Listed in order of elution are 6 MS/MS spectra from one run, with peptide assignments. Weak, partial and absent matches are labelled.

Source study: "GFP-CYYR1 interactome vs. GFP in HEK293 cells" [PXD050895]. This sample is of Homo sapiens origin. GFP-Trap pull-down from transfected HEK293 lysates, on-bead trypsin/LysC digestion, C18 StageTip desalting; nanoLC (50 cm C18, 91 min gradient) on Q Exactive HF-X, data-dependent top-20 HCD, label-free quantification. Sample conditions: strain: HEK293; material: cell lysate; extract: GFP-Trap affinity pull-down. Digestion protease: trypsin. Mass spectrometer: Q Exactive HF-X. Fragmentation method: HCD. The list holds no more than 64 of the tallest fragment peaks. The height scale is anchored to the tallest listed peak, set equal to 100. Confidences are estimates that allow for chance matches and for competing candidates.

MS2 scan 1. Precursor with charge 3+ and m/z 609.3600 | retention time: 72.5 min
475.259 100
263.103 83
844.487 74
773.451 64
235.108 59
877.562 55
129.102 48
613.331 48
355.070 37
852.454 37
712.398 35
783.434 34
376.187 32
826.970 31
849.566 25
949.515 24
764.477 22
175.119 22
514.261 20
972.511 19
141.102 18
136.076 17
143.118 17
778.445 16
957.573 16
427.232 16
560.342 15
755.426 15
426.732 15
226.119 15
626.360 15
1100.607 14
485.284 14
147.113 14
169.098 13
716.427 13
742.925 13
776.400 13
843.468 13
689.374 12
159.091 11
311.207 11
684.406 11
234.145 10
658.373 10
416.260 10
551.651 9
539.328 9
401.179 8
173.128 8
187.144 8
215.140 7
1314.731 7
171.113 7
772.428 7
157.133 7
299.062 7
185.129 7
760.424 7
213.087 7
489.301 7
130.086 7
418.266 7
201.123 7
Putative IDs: {"GGGLRLPLLPPESPGPLR": 0.90}
Protein: Protein scribble homolog (SCRIB, Q14160)
Location: 841-858
Species: Homo sapiens
Neutral mass: 1825.058 Da
Peak identities: 175.12 is y1, 539.33 is y5, 626.36 is y6, 852.45 is y8, 426.73 is y8^2, 949.52 is y9, 475.26 is y9^2, 764.48 is b8, 877.56 is b9, 684.41 is y13-H2O^2, 957.57 is b10-NH3, 712.40 is b15-H2O^2, 849.57 is a9, 427.23 is y8^2 13C
Probably mixed in: REDLVVAPAGITLKEANEILQR (4+), giving 401.18 is b3, 416.26 is y3, 514.26 is b4, 613.33 is b5, 772.43 is y6, 783.43 is b7, 843.47 is y7, 972.51 is y8, 1100.61 is y9, 1314.73 is y11

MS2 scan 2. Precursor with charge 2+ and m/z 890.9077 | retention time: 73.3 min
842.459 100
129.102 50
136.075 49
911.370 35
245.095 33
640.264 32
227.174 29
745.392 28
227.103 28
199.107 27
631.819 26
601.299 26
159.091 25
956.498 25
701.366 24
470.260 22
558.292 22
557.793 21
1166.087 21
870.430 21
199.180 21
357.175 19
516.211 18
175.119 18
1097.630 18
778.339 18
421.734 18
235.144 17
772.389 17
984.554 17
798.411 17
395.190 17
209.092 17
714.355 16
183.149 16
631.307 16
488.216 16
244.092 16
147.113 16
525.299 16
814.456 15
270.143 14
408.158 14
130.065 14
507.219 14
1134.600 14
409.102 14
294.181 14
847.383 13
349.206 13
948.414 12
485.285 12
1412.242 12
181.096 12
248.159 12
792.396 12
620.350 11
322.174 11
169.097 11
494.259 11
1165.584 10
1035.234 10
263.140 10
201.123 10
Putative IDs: {"ILDQMPATPSSPM[Oxidation]YVD": 0.90}
Protein: Dual specificity mitogen-activated protein kinase kinase 4 (MAP2K4, P45985)
Location: 384-399
Species: Homo sapiens
Neutral mass: 1779.801 Da
Peak identities: 640.26 is y5, 911.37 is y8, 227.17 is b2, 470.26 is b4, 601.30 is b5, 870.43 is b8, 847.38 is y8-CH4SO, 199.18 is a2, 136.08 is imm Y

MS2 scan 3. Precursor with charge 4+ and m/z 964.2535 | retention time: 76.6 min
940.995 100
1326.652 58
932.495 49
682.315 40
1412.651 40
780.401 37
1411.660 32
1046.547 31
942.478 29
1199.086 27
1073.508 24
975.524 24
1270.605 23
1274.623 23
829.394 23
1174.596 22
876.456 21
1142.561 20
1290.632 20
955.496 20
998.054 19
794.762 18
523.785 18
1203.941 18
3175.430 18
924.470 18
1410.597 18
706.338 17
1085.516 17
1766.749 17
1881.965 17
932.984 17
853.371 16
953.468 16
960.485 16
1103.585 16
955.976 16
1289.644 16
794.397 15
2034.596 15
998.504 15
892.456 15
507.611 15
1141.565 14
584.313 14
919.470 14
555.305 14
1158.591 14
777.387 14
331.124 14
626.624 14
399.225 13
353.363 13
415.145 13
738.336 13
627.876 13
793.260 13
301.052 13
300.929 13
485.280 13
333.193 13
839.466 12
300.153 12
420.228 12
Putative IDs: {"KYQQQTVVAIDLAGDETIPGSSLLPGHVQAYQEAVK": 0.60}
Neutral mass: 3852.985 Da
Peak identities: 941.00 is y18^2, 780.40 is y22^3, 960.49 is y28^3, 420.23 is b3, 777.39 is b6, 876.46 is b7, 975.52 is b8, 523.79 is b9^2, 1103.59 is y21-H2O^2, 1142.56 is b22-H2O^2, 300.15 is int AID, 399.23 is int VAID

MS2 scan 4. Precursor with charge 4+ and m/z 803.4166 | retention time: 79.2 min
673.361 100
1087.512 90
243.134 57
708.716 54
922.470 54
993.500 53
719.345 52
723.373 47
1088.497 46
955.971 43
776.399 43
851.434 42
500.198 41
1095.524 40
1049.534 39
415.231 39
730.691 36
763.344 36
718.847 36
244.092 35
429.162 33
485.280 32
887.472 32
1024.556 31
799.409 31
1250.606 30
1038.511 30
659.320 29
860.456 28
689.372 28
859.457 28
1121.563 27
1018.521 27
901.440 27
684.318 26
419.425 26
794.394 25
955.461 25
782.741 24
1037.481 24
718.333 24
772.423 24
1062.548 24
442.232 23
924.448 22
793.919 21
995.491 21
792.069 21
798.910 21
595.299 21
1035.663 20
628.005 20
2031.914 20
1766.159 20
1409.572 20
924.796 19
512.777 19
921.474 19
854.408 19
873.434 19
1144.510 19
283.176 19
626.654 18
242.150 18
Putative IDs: {"[Gln->pyro-Glu]-QRDYILEGEPGKVSNLQYLHSYLTYIK": 0.60}
Neutral mass: 3209.637 Da
Peak identities: 887.47 is y7, 1024.56 is y8, 512.78 is y8^2, 708.72 is y18^3, 659.32 is b5, 901.44 is b7, 1087.51 is b9, 955.97 is b17^2, 798.91 is precursor-H2O^4

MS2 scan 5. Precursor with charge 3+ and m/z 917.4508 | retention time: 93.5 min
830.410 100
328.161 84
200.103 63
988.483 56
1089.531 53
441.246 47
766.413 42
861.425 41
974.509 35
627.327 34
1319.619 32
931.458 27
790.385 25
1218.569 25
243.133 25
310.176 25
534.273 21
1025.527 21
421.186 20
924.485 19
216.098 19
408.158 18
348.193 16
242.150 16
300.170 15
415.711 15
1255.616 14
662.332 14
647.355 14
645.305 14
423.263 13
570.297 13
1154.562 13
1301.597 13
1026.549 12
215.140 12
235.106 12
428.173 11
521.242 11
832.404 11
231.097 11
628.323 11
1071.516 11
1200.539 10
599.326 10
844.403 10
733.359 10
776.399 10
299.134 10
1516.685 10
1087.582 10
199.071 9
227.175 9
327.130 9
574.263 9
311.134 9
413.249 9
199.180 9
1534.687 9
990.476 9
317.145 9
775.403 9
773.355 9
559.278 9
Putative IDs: {"AQQLWYAIIESQTETGTPYM[Oxidation]LYK": 0.99}
Protein: Ribonucleoside-diphosphate reductase large subunit (RRM1, P23921)
Location: 386-408
Species: Homo sapiens
Neutral mass: 2749.331 Da
Peak identities: 310.18 is y2, 423.26 is y3, 570.30 is y4, 733.36 is y5, 830.41 is y6, 415.71 is y6^2, 931.46 is y7, 988.48 is y8, 1089.53 is y9, 1218.57 is y10, 1319.62 is y11, 200.10 is b2, 328.16 is b3, 441.25 is b4, 627.33 is b5, 790.39 is b6, 861.43 is b7, 974.51 is b8, 1087.58 is b9, 766.41 is y6-CH4SO, 924.49 is y8-CH4SO, 1025.53 is y9-CH4SO, 1071.52 is y9-H2O, 1255.62 is y11-CH4SO, 1301.60 is y11-H2O, 1516.69 is y13-H2O, 311.13 is b3-NH3, 773.36 is b6-NH3, 844.40 is b7-NH3, 300.17 is a3, 413.25 is a4, 599.33 is a5, 199.18 is int II-CO, 215.14 is int IE-CO, 216.10 is int SQ, 227.18 is int II, 231.10 is int TE, 235.11 is int YA, 242.15 is int QL, 243.13 is int IE, 299.13 is int SQT-H2O, 317.15 is int SQT, 348.19 is int YAI, 408.16 is int PYM[Oxidation], 421.19 is int WYA, 521.24 is int PYM[Oxidation]L, 534.27 is int LWYA

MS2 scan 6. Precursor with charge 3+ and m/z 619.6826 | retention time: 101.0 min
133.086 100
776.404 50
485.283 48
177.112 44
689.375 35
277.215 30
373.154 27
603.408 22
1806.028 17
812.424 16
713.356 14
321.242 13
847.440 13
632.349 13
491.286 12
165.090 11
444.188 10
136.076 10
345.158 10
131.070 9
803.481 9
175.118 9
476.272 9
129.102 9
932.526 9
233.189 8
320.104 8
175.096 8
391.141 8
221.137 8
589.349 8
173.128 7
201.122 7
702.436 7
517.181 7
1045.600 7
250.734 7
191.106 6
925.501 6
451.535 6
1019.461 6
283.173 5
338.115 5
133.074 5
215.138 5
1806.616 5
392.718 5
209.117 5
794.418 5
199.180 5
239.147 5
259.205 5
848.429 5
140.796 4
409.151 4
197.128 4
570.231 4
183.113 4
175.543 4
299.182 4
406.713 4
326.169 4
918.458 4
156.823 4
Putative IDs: {"EGRLQEVIETLLSLEK": 0.90}
Protein: 26S proteasome non-ATPase regulatory subunit 12 (PSMD12, O00232)
Location: 37-52
Species: Homo sapiens
Neutral mass: 1856.026 Da
Peak identities: 476.27 is y4, 589.35 is y5, 702.44 is y6, 803.48 is y7, 932.53 is y8, 1045.60 is y9, 713.36 is b6, 812.42 is b7, 406.71 is b7^2, 925.50 is b8, 129.10 is y1-H2O, 794.42 is b7-H2O, 847.44 is b15-NH3^2